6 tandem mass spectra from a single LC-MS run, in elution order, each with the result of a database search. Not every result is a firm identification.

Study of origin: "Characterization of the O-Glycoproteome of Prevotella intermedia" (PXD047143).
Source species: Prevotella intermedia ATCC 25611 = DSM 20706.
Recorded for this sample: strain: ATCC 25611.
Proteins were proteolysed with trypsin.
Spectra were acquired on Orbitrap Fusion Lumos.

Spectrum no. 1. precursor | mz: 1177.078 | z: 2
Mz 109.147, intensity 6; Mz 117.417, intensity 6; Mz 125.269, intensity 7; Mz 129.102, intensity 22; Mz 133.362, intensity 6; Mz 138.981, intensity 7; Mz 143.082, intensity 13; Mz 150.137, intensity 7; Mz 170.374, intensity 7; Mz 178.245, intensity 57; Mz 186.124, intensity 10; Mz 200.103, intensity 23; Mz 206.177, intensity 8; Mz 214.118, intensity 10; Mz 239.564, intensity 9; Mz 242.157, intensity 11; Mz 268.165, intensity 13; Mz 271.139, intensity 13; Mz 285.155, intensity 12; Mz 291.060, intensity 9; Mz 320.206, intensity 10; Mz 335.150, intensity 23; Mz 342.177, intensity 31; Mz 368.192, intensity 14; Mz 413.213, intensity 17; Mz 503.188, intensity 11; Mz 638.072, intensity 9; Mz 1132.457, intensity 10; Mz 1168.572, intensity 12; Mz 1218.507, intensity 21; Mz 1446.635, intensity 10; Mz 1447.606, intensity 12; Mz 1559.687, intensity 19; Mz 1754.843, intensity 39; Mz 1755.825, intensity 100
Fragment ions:
ion	m/z
y15	1755.83
b4	342.18
int. AQ	200.10
y2	335.15
y10	1218.51
y13	1559.69
b5	413.21
b2	143.08
int. AAQ	271.14
precursor-NH3++	1168.57
a3	186.12
b3	214.12
y12	1446.64
Best match: AAAQAGKPVLLDFTGFGC(cam)VN(deam)C(cam)R (0.85)

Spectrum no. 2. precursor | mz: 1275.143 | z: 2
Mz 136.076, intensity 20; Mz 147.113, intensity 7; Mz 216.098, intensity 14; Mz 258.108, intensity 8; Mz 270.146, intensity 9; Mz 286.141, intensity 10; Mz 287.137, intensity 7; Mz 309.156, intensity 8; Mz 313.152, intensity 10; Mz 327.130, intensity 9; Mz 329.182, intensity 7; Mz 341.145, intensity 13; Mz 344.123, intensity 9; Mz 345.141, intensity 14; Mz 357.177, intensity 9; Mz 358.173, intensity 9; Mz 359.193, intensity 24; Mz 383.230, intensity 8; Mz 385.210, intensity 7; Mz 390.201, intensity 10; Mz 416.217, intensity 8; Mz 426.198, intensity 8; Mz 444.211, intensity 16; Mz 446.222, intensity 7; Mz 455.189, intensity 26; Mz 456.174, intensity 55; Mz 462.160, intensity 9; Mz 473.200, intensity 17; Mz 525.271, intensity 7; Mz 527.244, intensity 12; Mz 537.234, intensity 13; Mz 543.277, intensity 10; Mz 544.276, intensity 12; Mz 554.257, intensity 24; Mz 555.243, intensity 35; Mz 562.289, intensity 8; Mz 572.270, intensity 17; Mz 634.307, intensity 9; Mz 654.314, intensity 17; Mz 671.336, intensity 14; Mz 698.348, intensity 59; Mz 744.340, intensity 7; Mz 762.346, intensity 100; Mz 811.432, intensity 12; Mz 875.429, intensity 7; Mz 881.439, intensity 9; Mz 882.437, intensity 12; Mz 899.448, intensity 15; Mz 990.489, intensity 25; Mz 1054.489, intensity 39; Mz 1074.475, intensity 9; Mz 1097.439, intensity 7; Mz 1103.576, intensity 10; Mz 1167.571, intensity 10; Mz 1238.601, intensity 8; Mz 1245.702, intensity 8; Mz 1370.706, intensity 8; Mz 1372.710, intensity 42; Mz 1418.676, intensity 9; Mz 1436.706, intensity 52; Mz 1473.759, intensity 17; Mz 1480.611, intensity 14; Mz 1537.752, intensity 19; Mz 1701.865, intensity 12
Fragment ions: nothing assigned
Best match: unidentified

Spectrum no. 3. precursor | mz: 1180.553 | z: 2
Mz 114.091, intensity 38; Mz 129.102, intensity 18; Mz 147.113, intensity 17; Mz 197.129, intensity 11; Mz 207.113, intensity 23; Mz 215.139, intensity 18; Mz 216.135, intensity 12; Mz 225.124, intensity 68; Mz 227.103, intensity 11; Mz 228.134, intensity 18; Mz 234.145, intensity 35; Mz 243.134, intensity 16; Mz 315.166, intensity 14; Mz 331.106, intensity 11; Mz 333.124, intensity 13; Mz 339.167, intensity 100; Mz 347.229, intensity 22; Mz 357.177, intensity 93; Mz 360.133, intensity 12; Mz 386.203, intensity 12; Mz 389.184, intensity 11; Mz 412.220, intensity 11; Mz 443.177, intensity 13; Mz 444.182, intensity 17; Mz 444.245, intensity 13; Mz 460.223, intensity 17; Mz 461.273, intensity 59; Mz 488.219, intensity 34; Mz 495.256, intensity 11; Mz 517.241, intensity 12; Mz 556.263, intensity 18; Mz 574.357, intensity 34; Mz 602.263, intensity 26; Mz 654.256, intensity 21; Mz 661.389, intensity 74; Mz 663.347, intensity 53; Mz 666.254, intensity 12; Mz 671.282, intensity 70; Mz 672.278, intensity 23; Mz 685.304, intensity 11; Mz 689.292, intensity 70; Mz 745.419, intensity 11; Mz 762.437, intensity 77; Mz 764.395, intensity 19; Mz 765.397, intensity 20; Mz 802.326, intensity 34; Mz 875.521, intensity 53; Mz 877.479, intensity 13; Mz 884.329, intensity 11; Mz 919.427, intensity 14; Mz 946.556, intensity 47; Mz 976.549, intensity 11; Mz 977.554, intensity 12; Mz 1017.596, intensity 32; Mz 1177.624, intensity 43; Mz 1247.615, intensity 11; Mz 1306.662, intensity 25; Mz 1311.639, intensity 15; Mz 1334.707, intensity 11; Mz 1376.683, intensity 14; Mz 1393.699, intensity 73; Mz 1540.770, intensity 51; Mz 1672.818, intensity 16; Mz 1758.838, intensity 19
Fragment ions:
ion	m/z
b3-H2O	339.17
b3	357.18
y7	762.44
y6	661.39
y13	1393.70
b6-H2O	671.28
b6	689.29
b2-H2O	225.12
y4	461.27
y8	875.52
y14	1540.77
y9	946.56
y11	1177.62
a1	114.09
y2	234.15
b7-H2O	802.33
y5	574.36
b4	488.22
y10	1017.60
b5	602.26
y12	1306.66
y3	347.23
y16	1758.84
int. LN	228.13
y1-H2O	129.10
a2	215.14
a4	460.22
y1	147.11
b2	243.13
int. SLN	315.17
y13-NH3	1376.68
y4-NH3	444.25
int. MNS	333.12
int. NMN	360.13
y2-H2O	216.14
Best match: (ac)-VTNMNSMFSEC(cam)AALTSLNLSK (0.90)

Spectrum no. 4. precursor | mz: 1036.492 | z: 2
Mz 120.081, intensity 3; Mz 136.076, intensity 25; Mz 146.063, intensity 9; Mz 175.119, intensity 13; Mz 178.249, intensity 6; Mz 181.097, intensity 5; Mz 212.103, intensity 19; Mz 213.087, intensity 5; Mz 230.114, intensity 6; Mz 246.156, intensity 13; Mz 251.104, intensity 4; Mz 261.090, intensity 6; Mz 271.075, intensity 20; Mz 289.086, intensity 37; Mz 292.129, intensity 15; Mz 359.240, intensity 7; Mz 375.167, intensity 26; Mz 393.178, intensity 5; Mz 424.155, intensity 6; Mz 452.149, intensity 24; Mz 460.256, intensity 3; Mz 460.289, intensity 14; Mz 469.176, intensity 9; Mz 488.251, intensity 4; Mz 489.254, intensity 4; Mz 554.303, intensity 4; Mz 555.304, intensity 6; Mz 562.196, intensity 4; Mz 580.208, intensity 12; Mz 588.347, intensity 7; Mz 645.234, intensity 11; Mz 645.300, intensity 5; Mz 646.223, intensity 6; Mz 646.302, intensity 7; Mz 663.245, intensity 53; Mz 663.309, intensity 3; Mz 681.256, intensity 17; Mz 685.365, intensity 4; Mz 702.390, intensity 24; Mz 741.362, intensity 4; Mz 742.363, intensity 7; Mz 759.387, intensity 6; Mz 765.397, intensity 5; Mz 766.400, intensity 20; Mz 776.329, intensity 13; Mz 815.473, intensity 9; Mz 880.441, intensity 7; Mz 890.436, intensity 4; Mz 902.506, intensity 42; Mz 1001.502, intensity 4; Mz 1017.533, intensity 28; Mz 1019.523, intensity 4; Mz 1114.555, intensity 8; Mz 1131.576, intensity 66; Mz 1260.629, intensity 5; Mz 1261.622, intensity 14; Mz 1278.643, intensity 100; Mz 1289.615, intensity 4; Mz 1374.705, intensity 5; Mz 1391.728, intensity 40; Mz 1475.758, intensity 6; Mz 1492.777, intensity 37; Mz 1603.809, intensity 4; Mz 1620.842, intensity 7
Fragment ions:
ion	m/z
y11	1278.64
y10	1131.58
b5-H2O	663.25
y8	902.51
y12	1391.73
y13	1492.78
b2	289.09
y9	1017.53
int. YQT-H2O	375.17
immonium Y	136.08
y6	702.39
b3	452.15
b2-H2O	271.08
int. QT-H2O	212.10
b5	681.26
int. YQ	292.13
y11-NH3	1261.62
y4	460.29
y1	175.12
y2	246.16
b6-H2O	776.33
b4	580.21
y7	815.47
a1	146.06
y10-NH3	1114.56
y5	588.35
y3	359.24
y14	1620.84
y13-NH3	1475.76
a2	261.09
a3	424.16
int. QT	230.11
y12-NH3	1374.71
int. YQT	393.18
y11-H2O	1260.63
b4-H2O	562.20
y14-NH3	1603.81
y6-NH3	685.37
immonium F	120.08
Best match: (+26)-M(ox)DYQTLFNDSINQTLAR (0.80)

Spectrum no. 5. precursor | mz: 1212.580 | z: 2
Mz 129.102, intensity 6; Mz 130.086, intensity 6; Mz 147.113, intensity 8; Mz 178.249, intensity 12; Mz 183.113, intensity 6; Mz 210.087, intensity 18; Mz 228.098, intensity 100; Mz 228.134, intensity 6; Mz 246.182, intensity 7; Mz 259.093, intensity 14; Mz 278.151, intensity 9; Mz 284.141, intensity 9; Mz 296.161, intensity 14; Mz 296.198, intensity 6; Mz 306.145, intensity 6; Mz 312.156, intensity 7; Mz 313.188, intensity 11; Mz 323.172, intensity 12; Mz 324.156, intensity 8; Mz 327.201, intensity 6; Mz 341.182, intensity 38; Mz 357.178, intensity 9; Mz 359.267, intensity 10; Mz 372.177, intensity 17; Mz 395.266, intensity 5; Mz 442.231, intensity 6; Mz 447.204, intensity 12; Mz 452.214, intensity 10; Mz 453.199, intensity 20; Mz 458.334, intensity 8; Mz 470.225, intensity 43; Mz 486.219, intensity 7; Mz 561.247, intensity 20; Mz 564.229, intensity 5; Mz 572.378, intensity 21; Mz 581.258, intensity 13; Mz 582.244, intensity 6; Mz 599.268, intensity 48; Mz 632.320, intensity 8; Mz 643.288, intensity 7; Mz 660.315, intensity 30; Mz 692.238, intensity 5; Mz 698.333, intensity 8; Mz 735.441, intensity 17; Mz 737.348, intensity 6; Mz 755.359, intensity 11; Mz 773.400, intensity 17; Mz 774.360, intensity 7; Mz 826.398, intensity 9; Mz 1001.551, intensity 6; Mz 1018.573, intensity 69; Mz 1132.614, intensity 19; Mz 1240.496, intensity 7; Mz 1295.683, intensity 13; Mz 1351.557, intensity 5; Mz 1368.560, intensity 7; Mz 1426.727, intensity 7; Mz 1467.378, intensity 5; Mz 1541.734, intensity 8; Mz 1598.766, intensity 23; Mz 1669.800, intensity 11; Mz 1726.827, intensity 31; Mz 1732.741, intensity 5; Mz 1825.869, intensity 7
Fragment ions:
ion	m/z
b2	228.10
y8	1018.57
b5	599.27
b4	470.23
b3	341.18
y15	1726.83
int. PWYNV	660.32
y13	1598.77
y5	572.38
b4-NH3	453.20
int. YNPW	561.25
y9	1132.61
b2-H2O	210.09
int. IEE	372.18
int. PWYNVL	773.40
y6	735.44
int. EE	259.09
y10	1295.68
b5-H2O	581.26
b3-H2O	323.17
int. PWY	447.20
a3	313.19
y14	1669.80
b7	755.36
y3	359.27
b4-H2O	452.21
b8	826.40
int. NIE	357.18
int. PW	284.14
b3-NH3	324.16
b6	698.33
y1	147.11
y12	1541.73
y4	458.33
y11	1426.73
y2	246.18
int. NIEE	486.22
y1-NH3	130.09
b7-H2O	737.35
int. NI	228.13
a4	442.23
y8-NH3	1001.55
b5-NH3	582.24
int. NVL	327.20
y1-H2O	129.10
Best match: (ac)-ANIEEVGAGDMYNPWYNVLVK (0.45)

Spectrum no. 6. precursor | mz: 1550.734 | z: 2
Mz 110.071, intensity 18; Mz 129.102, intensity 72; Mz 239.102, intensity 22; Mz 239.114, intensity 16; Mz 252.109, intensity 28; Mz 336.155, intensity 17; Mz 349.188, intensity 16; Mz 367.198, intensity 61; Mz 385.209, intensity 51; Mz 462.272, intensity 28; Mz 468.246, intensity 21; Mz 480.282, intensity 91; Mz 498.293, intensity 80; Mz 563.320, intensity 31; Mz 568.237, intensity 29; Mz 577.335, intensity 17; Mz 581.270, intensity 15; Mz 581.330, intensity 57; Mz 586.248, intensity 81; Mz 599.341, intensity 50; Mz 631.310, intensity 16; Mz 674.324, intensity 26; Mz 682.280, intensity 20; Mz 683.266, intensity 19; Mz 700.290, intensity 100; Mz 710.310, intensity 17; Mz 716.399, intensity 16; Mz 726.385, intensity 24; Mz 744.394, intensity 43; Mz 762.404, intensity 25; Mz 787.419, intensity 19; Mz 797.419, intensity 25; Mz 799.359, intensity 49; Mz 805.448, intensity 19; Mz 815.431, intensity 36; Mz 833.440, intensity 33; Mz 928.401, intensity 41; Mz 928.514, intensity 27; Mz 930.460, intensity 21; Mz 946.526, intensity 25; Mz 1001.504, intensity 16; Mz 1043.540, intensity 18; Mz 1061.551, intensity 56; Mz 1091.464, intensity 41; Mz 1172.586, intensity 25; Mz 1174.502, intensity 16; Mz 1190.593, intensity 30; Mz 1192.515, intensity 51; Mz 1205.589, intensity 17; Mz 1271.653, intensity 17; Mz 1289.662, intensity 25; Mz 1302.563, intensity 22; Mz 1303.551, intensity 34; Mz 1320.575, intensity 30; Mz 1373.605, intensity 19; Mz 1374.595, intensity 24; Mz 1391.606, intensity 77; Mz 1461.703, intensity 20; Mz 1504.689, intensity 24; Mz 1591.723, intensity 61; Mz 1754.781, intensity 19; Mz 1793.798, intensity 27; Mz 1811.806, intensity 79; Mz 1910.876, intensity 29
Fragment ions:
ion	m/z
y6	700.29
b4-H2O	480.28
y5	586.25
b4	498.29
y16	1811.81
y12	1391.61
y14	1591.72
b3-H2O	367.20
b5-H2O	581.33
b9	1061.55
b3	385.21
y10	1192.52
b5	599.34
y7	799.36
b6-H2O	744.39
y9	1091.46
y8	928.40
b7-H2O	815.43
y11-NH3	1303.55
b7	833.44
b10	1190.59
y11	1320.58
y17	1910.88
y5-H2O	568.24
int. NH	252.11
b8-H2O	928.51
y16-H2O	1793.80
b10-H2O	1172.59
b8	946.53
b6	762.40
b11	1289.66
y13	1504.69
b2-H2O	239.10
y11-H2O	1302.56
y6-H2O	682.28
y15	1754.78
y6-NH3	683.27
a7	805.45
y12-H2O	1373.61
b9-H2O	1043.54
immonium H	110.07
int. TYA	336.16
b11-H2O	1271.65
y10-H2O	1174.50
int. HT	239.11
Best match: (ac)-VDKLTYALDEVGYSIAQTYEVNHTEEA (0.70); alternatively VDK(ac)LTYALDEVGYSIAQTYEVNHTEEA (0.20)
The fragments leave the site open.